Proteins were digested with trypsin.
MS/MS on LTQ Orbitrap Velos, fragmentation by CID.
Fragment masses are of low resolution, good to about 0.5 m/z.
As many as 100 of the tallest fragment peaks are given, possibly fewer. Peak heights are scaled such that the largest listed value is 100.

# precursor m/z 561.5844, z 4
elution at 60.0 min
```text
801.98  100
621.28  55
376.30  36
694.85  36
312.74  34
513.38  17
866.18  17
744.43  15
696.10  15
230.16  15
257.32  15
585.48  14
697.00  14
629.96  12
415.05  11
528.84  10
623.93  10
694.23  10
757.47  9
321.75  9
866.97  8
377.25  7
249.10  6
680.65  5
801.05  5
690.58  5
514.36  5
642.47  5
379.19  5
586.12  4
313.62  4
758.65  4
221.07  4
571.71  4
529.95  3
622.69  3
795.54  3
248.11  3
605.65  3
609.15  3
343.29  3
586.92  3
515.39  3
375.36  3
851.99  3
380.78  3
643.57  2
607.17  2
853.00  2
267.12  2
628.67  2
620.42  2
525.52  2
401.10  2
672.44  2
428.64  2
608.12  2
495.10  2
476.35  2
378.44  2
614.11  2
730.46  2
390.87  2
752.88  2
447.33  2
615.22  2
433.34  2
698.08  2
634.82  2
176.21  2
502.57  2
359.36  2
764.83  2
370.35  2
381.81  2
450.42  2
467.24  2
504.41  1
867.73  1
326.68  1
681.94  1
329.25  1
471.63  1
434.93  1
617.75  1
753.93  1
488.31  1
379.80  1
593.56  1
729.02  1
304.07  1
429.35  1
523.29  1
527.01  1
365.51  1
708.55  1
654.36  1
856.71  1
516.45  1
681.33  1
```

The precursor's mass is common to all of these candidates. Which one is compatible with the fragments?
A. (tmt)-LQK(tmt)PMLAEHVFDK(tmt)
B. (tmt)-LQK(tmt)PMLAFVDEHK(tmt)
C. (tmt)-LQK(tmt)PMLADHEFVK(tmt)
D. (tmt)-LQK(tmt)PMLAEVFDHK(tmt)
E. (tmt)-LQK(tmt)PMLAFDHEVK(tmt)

(B)
Matches (b and y ions) = 12 for A, 23 for B, 12 for C, 15 for D and 15 for E.

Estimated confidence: 99%
Fragment annotation: 257.32 y2++; 321.75 y3++; 343.29 b1; 376.30 y1; 377.25 y1 isotope; 415.05 b3++; 513.38 y2; 514.36 y2 isotope; 528.84 b5++ or y7-H2O++; 585.48 b6++ or y8-H2O++; 621.28 b7++; 642.47 y3; 643.57 y3 isotope; 694.85 b8++; 744.43 b9++; 757.47 y4; 758.65 y4 isotope; 866.18 b11++